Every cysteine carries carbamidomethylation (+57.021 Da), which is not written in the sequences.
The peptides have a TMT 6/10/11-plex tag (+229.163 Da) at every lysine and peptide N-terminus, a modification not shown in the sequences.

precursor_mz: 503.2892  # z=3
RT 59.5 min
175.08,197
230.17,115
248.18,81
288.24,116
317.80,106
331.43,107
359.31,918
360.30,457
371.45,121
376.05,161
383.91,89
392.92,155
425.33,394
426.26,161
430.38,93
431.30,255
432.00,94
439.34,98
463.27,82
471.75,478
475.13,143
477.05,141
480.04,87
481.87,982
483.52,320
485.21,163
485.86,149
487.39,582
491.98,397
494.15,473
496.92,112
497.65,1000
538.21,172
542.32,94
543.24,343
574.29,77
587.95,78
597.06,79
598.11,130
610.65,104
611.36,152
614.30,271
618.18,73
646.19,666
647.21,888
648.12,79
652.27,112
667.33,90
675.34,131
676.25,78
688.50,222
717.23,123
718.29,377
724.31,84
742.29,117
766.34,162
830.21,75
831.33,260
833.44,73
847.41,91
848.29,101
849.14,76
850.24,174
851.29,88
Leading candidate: ELAAQNNIHLR (99%)
Molecular formula: C62[13C]4H111N20[15N]O19; Precursor mass error: -0.8 ppm; Matched intensity: 19%; Backbone bonds with an ion: 8 of 10; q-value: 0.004; Taxon: Paratrimastix pyriformis; Observed mass: 1506.846 Da; Termini: one end was not made by the enzyme; Residues the ladder does not order: E1-A3
Marked peaks: 175.08 = y1, 288.24 = y2, 383.91 = y6++ or y10+++, 425.33 = y3, 483.52 = y8++, 485.86 = b7++, 538.21 = y4, 542.32 = b8++, 543.24 = b3, 614.30 = b4, 652.27 = y5, 667.33 = b10++, 724.31 = b5-H2O, 742.29 = b5, 766.34 = y6

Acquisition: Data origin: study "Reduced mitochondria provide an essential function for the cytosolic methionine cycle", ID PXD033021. The biological material was derived from Paratrimastix pyriformis. Experimental condition: material: cells; tmt channels: differential centrifugation subcellular fractions (LOPIT). Proteins were digested with trypsin. Measured on Orbitrap Fusion (CID). Low-resolution MS/MS; allow 0.5 m/z on fragment masses.